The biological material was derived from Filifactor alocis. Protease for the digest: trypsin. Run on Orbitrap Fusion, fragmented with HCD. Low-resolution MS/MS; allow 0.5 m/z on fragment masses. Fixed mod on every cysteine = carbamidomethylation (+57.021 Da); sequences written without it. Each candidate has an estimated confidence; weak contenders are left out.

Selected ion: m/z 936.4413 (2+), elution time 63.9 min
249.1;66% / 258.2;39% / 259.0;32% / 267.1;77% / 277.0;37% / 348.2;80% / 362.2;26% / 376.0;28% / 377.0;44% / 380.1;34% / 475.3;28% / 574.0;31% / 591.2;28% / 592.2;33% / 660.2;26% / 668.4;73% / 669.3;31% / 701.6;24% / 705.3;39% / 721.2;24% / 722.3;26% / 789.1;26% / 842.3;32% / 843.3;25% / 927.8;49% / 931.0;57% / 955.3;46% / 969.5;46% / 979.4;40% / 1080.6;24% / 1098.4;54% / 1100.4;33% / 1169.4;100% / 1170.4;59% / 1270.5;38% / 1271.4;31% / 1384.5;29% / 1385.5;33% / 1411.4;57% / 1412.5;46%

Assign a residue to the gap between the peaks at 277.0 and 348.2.
The match is alanine (A): gap 71.2, residue mass 71.0.

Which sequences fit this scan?
* M(+15.99)EALNQAESTIYQTEK (prob. 0.99)

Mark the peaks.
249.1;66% a2 / 258.2;39% n/a / 259.0;32% n/a / 267.1;77% n/a / 277.0;37% b2 / 348.2;80% b3 / 362.2;26% n/a / 376.0;28% n/a / 377.0;44% y3 / 380.1;34% n/a / 475.3;28% n/a / 574.0;31% n/a / 591.2;28% n/a / 592.2;33% n/a / 660.2;26% n/a / 668.4;73% y5 / 669.3;31% y5+i / 701.6;24% n/a / 705.3;39% n/a / 721.2;24% n/a / 722.3;26% n/a / 789.1;26% n/a / 842.3;32% n/a / 843.3;25% n/a / 927.8;49% n/a / 931.0;57% n/a / 955.3;46% n/a / 969.5;46% y8 / 979.4;40% n/a / 1080.6;24% y9-H2O / 1098.4;54% y9 / 1100.4;33% n/a / 1169.4;100% y10 / 1170.4;59% y10+i / 1270.5;38% n/a / 1271.4;31% n/a / 1384.5;29% n/a / 1385.5;33% n/a / 1411.4;57% y12 / 1412.5;46% y12+i

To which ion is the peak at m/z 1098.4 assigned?
The annotation at m/z 1098.4 is y9, which stands for the last 9 residues (ESTIYQTEK), charge 1+.

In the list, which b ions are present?
b2 and b3.

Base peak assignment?
The ion y10 gives the peak at m/z 1169.4; it corresponds to the last 10 residues (AESTIYQTEK), charge 1+.